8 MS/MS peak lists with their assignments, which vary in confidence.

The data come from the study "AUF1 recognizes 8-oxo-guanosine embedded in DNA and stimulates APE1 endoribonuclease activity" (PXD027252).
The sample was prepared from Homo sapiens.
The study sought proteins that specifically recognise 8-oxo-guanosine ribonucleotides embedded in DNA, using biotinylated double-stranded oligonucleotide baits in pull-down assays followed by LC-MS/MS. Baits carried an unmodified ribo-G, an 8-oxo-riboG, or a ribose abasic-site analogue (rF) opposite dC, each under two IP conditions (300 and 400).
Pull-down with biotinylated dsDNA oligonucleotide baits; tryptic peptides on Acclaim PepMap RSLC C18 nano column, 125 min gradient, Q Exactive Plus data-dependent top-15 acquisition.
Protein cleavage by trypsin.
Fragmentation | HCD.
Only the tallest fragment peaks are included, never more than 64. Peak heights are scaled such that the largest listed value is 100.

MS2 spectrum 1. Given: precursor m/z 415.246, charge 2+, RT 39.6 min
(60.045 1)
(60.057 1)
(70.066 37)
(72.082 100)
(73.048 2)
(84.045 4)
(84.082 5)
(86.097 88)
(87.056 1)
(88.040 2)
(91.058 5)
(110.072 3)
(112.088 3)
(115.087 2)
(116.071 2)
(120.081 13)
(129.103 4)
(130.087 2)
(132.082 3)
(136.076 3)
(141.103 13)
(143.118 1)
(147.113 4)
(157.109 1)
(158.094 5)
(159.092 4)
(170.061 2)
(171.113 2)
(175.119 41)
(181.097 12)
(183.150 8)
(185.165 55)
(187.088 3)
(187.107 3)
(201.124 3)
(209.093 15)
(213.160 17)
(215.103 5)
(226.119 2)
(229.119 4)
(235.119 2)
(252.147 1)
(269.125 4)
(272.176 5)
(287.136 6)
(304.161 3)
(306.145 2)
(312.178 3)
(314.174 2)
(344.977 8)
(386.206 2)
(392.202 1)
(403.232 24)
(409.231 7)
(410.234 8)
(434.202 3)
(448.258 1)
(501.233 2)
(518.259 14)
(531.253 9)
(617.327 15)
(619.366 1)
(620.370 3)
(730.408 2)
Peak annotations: 175.119 = y1 +R, 304.161 = y2 +E, 403.232 = y3 +V, 518.259 = y4 +D, 617.327 = y5 +V, 730.408 = y6 +L, 213.160 = b2 +VL, 157.109 = y1-H2O, 158.094 = y1-NH3, 287.136 = y2-NH3, 386.206 = y3-NH3, 501.233 = y4-NH3, 185.165 = a2, 187.107 = int(VD-CO), 201.124 = int(VE-CO), 215.103 = int(VD), 229.119 = int(VE), 314.174 = int(VDV), 72.082 = imm. V, 84.045 = imm. E-H2O, 86.097 = imm. L/I, 88.040 = imm. D, 112.088 = imm. R-NH3
Best match: VLVDVER
P(correct): 95%
Taxon: Homo sapiens | Precursor neutral mass: 828.477 Da

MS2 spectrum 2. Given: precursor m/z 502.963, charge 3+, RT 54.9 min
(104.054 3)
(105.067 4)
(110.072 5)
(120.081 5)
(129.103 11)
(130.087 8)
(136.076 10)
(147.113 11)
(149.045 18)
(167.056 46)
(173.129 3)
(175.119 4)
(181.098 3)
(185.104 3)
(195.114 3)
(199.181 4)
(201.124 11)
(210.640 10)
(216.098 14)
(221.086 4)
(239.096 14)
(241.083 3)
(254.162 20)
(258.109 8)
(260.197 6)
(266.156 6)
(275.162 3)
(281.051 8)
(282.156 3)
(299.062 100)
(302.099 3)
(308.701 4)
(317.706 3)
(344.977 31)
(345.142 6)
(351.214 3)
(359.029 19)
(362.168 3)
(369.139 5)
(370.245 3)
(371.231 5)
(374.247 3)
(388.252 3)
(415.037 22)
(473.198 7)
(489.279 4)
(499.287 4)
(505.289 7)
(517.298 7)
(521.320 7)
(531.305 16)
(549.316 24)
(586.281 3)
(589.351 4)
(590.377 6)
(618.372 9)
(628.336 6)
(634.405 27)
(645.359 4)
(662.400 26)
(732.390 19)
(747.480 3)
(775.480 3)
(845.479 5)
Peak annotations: nothing assigned
Best match: unknown
Precursor neutral mass: 1505.867 Da

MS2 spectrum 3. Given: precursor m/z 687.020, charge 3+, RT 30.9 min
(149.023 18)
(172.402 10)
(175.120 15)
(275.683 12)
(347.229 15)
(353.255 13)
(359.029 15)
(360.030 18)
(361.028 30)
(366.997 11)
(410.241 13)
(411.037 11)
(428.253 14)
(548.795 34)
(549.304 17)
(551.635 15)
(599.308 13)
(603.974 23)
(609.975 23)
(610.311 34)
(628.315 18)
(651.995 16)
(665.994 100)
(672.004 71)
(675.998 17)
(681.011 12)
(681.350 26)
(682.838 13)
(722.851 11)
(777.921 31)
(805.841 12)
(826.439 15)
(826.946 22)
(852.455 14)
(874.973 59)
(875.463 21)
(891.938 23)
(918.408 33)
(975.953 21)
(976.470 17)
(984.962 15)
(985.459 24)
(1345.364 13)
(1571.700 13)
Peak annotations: nothing assigned
Best match: no peptide assigned
Precursor neutral mass: 2058.038 Da

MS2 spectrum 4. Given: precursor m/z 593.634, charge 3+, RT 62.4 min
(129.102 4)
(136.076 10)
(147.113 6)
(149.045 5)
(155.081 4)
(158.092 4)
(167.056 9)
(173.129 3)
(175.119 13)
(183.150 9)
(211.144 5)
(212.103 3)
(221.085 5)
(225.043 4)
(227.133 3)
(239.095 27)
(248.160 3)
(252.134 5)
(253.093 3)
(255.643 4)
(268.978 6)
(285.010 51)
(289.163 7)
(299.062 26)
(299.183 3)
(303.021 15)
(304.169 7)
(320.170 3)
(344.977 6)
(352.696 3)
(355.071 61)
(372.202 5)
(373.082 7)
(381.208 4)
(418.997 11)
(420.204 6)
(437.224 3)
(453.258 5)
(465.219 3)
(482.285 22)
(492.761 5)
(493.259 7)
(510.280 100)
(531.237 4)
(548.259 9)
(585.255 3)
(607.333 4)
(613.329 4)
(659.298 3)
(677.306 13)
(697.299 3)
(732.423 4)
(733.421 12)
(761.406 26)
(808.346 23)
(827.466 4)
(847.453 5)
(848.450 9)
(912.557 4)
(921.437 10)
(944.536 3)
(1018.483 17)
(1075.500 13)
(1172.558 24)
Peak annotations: nothing assigned
Best match: no peptide assigned
Precursor neutral mass: 1777.880 Da

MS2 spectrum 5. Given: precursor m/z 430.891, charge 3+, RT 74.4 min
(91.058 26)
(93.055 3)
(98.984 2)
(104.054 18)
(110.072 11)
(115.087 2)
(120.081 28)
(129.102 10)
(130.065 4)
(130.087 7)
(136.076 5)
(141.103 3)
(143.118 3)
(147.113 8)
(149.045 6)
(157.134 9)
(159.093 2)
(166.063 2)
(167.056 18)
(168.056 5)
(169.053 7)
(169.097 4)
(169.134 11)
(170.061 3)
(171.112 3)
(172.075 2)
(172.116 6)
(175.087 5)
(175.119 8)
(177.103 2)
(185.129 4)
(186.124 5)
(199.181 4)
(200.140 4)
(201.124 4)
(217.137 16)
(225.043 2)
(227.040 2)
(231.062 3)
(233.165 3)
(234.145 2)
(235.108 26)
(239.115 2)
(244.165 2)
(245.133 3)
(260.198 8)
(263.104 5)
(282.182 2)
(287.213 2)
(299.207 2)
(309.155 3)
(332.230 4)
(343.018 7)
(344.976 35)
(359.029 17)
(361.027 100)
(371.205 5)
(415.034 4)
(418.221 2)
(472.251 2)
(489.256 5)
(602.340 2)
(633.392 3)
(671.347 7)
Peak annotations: 147.113 = y1 +K, 234.145 = y2 +S, 371.205 = y3 +H, 472.251 = y4 +T, 671.347 = y6 +AQ, 263.104 = b2 +DF, 129.102 = y1-H2O, 130.087 = y1-NH3, 177.103 = y3-H2O++, 235.108 = a2, 104.054 = imm. M, 110.072 = imm. H, 120.081 = imm. F
Best match: DFLMLAQTHSK
P(correct): 80%
Other contenders: anything else - 20%
Precursor neutral mass: 1289.651 Da

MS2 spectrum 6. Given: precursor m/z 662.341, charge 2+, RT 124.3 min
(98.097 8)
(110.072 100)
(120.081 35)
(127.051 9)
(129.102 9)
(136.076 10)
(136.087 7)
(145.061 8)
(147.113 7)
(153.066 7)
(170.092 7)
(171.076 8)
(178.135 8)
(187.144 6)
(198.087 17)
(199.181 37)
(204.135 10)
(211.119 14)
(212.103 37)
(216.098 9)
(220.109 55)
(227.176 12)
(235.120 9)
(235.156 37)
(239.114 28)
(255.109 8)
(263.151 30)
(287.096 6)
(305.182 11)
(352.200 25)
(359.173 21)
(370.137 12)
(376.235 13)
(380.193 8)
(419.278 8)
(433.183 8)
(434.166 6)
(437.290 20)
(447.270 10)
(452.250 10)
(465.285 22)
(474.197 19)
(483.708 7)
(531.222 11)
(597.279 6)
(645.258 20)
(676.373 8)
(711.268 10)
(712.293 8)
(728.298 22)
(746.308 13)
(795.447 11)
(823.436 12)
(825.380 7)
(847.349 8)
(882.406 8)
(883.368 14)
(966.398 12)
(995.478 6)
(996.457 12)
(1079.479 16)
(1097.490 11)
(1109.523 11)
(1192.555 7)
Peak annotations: 147.113 = y1 +K, 204.135 = y2 +G, 996.457 = y8, 1109.523 = y9 +L, 129.102 = y1-H2O, 187.144 = a2, 136.076 = imm. Y
Best match: TILC[+57.0215]EYKPDGK
P(correct): 25%
Other contenders: anything else - 75%
Precursor neutral mass: 1322.667 Da

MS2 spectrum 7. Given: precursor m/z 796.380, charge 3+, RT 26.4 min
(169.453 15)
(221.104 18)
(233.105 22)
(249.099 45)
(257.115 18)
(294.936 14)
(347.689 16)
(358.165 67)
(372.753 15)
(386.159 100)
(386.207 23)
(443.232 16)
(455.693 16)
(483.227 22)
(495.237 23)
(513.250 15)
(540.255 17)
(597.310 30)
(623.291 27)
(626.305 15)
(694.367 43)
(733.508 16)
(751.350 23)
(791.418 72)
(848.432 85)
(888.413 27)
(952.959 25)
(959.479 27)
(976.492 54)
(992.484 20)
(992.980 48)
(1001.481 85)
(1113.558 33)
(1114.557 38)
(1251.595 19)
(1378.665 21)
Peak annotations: nothing assigned
Best match: no confident match
Precursor neutral mass: 2386.118 Da

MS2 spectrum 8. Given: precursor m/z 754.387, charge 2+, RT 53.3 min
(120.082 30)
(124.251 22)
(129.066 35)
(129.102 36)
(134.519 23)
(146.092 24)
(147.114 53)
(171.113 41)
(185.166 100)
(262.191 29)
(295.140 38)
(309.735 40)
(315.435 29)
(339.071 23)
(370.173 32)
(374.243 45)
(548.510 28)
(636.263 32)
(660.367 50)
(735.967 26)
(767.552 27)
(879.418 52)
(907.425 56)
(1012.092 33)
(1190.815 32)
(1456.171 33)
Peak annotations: nothing assigned
Best match: unidentified
Precursor neutral mass: 1506.759 Da